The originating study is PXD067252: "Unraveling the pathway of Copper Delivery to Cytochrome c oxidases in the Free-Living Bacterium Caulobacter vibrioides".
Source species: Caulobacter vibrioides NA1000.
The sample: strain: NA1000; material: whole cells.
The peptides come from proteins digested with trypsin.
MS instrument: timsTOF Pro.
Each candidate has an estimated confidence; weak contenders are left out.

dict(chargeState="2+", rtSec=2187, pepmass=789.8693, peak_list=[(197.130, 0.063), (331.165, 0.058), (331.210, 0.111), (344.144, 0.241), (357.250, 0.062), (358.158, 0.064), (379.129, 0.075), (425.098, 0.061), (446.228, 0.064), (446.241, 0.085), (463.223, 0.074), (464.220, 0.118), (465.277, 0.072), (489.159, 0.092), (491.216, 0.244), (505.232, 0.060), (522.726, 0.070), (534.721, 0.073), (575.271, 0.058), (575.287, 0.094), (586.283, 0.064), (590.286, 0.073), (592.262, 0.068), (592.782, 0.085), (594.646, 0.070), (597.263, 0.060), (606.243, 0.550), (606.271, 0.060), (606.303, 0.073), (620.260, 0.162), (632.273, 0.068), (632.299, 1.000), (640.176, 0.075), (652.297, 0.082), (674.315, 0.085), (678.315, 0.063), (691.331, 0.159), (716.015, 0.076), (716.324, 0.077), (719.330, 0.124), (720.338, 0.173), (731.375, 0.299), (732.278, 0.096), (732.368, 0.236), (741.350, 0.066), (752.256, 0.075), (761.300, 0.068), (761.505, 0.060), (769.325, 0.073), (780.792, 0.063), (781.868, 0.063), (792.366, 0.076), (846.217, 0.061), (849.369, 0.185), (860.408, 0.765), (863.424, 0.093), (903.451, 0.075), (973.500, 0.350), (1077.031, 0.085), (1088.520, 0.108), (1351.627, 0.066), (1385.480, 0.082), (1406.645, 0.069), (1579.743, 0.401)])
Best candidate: VEDFDIEVGEDGVR (prob. 0.99)
Mods: none
Theoretical neutral mass: 1577.7209 Da
Explained intensity: 49%
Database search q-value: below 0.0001
Species: Caulobacter vibrioides
Order taken from the database: V1-D3, G12-R14
Explained peaks:
m/z 331.21: y3
m/z 344.14: b3
m/z 446.24: y4
m/z 463.22: a4
m/z 491.22: b4
m/z 505.23: internal FDIE
m/z 575.27: y5
m/z 606.24: b5
m/z 632.30: y6
m/z 691.33: a6
m/z 719.33: b6
m/z 731.38: y7
m/z 860.41: y8
m/z 973.50: y9
m/z 1088.52: y10